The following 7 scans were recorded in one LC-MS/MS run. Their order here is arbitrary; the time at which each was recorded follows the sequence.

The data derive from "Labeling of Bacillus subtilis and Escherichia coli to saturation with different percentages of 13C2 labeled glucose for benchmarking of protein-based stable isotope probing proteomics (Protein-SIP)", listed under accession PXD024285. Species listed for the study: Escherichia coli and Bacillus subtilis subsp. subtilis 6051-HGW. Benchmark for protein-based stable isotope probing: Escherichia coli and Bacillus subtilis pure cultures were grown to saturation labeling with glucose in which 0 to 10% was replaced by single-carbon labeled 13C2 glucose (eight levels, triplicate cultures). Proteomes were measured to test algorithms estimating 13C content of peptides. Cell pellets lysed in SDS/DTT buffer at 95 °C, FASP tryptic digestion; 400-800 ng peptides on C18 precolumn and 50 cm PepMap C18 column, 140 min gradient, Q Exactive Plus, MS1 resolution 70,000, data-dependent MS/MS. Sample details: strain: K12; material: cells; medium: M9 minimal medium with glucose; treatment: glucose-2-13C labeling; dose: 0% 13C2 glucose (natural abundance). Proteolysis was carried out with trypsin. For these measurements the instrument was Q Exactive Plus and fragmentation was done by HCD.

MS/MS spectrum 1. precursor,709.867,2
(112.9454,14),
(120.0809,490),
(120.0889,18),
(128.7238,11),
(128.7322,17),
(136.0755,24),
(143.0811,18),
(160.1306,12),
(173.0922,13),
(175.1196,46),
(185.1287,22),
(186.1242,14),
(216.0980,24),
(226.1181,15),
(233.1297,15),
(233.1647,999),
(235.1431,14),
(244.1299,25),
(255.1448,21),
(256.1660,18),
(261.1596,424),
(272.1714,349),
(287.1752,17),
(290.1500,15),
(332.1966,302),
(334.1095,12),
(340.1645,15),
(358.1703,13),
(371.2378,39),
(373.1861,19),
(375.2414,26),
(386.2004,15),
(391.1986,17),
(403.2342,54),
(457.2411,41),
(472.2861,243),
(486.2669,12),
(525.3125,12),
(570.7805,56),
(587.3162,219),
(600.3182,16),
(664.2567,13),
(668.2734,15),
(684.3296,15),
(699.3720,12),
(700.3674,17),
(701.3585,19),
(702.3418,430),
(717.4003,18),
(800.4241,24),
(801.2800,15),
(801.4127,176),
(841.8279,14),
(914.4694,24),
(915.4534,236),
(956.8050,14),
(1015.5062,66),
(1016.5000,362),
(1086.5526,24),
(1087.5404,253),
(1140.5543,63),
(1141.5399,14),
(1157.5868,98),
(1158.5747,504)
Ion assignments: Imm-F at 120.0809, int AA at 143.0811, int AT at 173.0922, y1 at 175.1196, int IA at 185.1287, int TN at 216.0980, int AAT-H2O at 226.1181, a2 at 233.1647, int AAT at 244.1299, y2-NH3 at 255.1448, int IAA at 256.1660, b2 at 261.1596, y2 at 272.1714, b3 at 332.1966, int AATN at 358.1703, y3 at 371.2378, a4 at 375.2414, int ATNV at 386.2004, b4 at 403.2342, y4 at 472.2861, b5-H2O at 486.2669, y11-H2O++ at 570.7805, y5 at 587.3162, b6-H2O at 600.3182, y6-H2O at 684.3296, b7-NH3 at 700.3674, parent-NH3++ at 701.3585, y6 at 702.3418, b7 at 717.4003, y7 at 801.4127, y8 at 915.4534, y9 at 1016.5000, y10 at 1087.5404, y11-H2O at 1140.5543, y11-NH3 at 1141.5399, y11 at 1158.5747
Proposed peptides:
* FIAATNVN(+0.98)DTVPR - 0.99
tR = 72.4 min

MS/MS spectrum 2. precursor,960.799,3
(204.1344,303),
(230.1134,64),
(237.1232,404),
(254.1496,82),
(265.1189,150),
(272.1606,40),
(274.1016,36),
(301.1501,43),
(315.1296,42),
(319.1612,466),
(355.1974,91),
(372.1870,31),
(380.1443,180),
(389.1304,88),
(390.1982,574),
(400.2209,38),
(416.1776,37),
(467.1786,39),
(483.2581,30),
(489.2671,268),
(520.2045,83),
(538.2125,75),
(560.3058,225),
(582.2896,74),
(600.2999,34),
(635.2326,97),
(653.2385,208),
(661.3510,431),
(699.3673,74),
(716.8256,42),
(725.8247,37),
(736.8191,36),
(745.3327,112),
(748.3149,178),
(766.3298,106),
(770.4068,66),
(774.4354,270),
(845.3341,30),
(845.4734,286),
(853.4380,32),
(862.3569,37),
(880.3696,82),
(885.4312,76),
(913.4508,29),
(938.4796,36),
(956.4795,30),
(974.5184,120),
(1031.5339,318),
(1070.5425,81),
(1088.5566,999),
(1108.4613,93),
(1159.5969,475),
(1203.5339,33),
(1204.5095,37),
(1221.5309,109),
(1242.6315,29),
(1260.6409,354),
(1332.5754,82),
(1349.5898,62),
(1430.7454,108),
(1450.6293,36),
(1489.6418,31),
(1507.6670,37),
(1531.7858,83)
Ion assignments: y2 at 204.1344, int QT at 230.1134, a2 at 237.1232, int TGL-H2O at 254.1496, b2 at 265.1189, int TGL at 272.1606, int DSA at 274.1016, y3-H2O at 301.1501, int AGGE at 315.1296, y3 at 319.1612, y4-H2O at 372.1870, b3 at 380.1443, int DSAD at 389.1304, y4 at 390.1982, int LQTG at 400.2209, b4 at 467.1786, y5 at 489.2671, b5-H2O at 520.2045, b5 at 538.2125, y6 at 560.3058, b6-H2O at 635.2326, b6 at 653.2385, y7 at 661.3510, b7-H2O at 748.3149, b7 at 766.3298, y8 at 774.4354, y9 at 845.4734, b8-H2O at 862.3569, b8 at 880.3696, y10 at 974.5184, y11 at 1031.5339, y12-H2O at 1070.5425, y12 at 1088.5566, b11 at 1108.4613, y13 at 1159.5969, b12-H2O at 1203.5339, b12-NH3 at 1204.5095, b12 at 1221.5309, y14-H2O at 1242.6315, y14 at 1260.6409, b13-NH3 at 1332.5754, b13 at 1349.5898, y16 at 1430.7454, b14 at 1450.6293, b15-H2O at 1489.6418, b15 at 1507.6670, y17 at 1531.7858
Proposed peptides:
* TYDSADLNGGNLQTGLTAGGEALTAVAN(+0.98)GK - 0.99
tR = 102.8 min

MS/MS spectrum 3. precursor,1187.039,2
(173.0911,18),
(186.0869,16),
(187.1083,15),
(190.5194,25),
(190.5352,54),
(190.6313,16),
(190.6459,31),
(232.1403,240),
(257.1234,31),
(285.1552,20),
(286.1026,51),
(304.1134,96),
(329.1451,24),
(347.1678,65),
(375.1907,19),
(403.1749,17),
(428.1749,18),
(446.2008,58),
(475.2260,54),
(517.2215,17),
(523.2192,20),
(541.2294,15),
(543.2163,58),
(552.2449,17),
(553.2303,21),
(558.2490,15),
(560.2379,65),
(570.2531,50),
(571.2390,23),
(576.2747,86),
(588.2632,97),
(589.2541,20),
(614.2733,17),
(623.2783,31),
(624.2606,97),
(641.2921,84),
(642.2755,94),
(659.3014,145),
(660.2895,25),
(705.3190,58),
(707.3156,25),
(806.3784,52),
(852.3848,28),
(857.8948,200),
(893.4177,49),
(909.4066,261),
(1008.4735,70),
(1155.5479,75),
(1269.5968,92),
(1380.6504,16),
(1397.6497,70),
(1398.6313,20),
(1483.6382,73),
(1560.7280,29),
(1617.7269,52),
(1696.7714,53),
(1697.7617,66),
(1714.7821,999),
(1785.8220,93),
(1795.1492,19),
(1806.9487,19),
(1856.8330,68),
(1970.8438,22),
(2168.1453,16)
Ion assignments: int NA at 186.0869, y2 at 232.1403, int NAA at 257.1234, int VNA at 285.1552, b3-H2O at 286.1026, b3 at 304.1134, int DVN at 329.1451, y3 at 347.1678, int PGYQ at 446.2008, y5 at 475.2260, b5 at 517.2215, b6-H2O at 570.2531, b6-NH3 at 571.2390, y6 at 576.2747, b6 at 588.2632, b7-H2O at 641.2921, b7-NH3 at 642.2755, b7 at 659.3014, y7 at 705.3190, int PGYQNF at 707.3156, y8 at 852.3848, y16++ at 857.8948, y17++ at 893.4177, y9 at 909.4066, y10 at 1008.4735, y11 at 1155.5479, y12 at 1269.5968, y13 at 1397.6497, y14 at 1560.7280, y15 at 1617.7269, y16-H2O at 1696.7714, y16-NH3 at 1697.7617, y16 at 1714.7821, y17 at 1785.8220
Proposed peptides:
* TSDVNAAPGYQNFVGFETGAN(+0.98)GR - 0.99
tR = 94.2 min

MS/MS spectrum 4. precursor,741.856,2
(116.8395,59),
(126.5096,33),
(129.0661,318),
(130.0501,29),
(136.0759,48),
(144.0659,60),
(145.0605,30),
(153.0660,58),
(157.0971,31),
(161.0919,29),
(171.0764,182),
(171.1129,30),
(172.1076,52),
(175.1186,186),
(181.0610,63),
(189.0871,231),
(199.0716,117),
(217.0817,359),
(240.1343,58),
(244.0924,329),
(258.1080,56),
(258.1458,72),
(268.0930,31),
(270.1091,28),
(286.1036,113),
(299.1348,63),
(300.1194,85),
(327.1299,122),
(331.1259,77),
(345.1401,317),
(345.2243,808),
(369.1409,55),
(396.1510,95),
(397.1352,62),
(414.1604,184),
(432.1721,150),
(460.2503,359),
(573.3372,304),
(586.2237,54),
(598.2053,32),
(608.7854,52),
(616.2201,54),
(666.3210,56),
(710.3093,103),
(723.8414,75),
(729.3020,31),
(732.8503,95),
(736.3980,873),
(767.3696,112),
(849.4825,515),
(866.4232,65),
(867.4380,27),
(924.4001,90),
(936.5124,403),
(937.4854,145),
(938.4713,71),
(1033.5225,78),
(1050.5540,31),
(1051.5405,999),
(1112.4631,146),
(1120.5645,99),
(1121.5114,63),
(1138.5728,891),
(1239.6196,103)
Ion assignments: b2 at 129.0661, Imm-Y at 136.0759, int TS-CO at 161.0919, int TS-H2O at 171.0764, int GI at 171.1129, y1 at 175.1186, int TS at 189.0871, int DT-H2O at 199.0716, int DT at 217.0817, b3 at 244.0924, b4-H2O at 327.1299, b4 at 345.1401, y3 at 345.2243, b5-H2O at 414.1604, b5 at 432.1721, y4 at 460.2503, y5 at 573.3372, b7-H2O at 616.2201, b8-H2O at 729.3020, parent-H2O++ at 732.8503, y6 at 736.3980, y7 at 849.4825, y8 at 936.5124, y9-H2O at 1033.5225, y9 at 1051.5405, y10-H2O at 1120.5645, y10 at 1138.5728, y11 at 1239.6196
Proposed peptides:
* GADTSN(+0.98)SIYIDGIR - 0.99
tR = 79.7 min

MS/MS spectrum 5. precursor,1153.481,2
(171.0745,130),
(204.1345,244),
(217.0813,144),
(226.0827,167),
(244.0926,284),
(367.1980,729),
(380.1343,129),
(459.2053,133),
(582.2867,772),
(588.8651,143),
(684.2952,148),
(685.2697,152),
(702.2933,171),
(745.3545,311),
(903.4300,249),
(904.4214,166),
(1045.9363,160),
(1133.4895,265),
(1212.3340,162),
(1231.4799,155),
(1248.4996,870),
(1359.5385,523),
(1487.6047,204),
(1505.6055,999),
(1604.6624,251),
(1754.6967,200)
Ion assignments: y2 at 204.1345, b2 at 217.0813, int EN-H2O at 226.0827, int EN at 244.0926, y3 at 367.1980, b4 at 459.2053, y5 at 582.2867, b6-H2O at 684.2952, b6-NH3 at 685.2697, b6 at 702.2933, y6 at 745.3545, y8 at 903.4300, y10 at 1133.4895, y11-NH3 at 1231.4799, y11 at 1248.4996, y12-NH3 at 1359.5385, y13-H2O at 1487.6047, y13 at 1505.6055, y14 at 1604.6624
Proposed peptides:
* TDIENEVEQN(+0.98)DDGTYSQYGK - 0.98
tR = 70.1 min

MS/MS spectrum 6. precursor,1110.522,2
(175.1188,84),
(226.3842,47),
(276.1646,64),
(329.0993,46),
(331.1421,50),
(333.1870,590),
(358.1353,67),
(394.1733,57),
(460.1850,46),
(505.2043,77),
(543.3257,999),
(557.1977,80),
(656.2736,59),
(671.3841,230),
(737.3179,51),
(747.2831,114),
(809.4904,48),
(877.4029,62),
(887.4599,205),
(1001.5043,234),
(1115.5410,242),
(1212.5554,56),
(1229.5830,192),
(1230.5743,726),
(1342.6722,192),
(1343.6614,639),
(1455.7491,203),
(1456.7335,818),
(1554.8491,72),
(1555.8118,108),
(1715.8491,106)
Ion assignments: y1 at 175.1188, y2 at 276.1646, int AC(+57.02)V at 331.1421, y3 at 333.1870, int DGNA at 358.1353, b5 at 505.2043, y5 at 543.3257, y6 at 671.3841, b7-NH3 at 747.2831, y8 at 887.4599, y9 at 1001.5043, y10 at 1115.5410, y11-H2O at 1212.5554, y11 at 1230.5743, y12 at 1343.6614, y13 at 1456.7335, y14 at 1555.8118, y15 at 1715.8491
Proposed peptides:
* FDGNAC(+57.02)VLLN(+0.98)NNSEQPIGTR - 0.90
tR = 85.7 min

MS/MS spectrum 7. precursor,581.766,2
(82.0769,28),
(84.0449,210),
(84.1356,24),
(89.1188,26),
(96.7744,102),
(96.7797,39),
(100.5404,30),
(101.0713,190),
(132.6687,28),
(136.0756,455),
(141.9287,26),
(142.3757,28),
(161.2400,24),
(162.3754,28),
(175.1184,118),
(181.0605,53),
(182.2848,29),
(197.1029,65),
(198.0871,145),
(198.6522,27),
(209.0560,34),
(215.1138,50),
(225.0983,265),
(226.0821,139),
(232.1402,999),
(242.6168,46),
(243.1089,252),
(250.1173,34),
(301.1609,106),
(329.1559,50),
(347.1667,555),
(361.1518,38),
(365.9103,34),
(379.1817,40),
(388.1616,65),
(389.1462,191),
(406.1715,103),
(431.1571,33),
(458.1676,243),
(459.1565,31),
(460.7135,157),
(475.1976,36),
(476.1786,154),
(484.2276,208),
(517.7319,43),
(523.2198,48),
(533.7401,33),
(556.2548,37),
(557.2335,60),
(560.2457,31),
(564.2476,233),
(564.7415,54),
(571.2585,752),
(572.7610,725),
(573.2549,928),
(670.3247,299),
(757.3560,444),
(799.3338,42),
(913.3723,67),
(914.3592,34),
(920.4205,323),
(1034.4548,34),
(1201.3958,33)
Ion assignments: Imm-Q-NH3 at 84.0449, a1 at 101.0713, Imm-Y at 136.0756, y1 at 175.1184, a2 at 215.1138, b2-H2O at 225.0983, b2-NH3 at 226.0821, y2 at 232.1402, b2 at 243.1089, y3-H2O at 329.1559, y3 at 347.1667, y7++ at 379.1817, b3-H2O at 388.1616, b3-NH3 at 389.1462, b3 at 406.1715, y8++ at 460.7135, b4-H2O at 475.1976, b4-NH3 at 476.1786, y4 at 484.2276, y9++ at 517.7319, y5 at 571.2585, parent-H2O++ at 572.7610, parent-NH3++ at 573.2549, y6 at 670.3247, y7 at 757.3560, b7-NH3 at 799.3338, b8-H2O at 913.3723, b8-NH3 at 914.3592, y8 at 920.4205, y9 at 1034.4548
Proposed peptides:
* QNYSVSHN(+0.98)GR - 0.99
tR = 37.2 min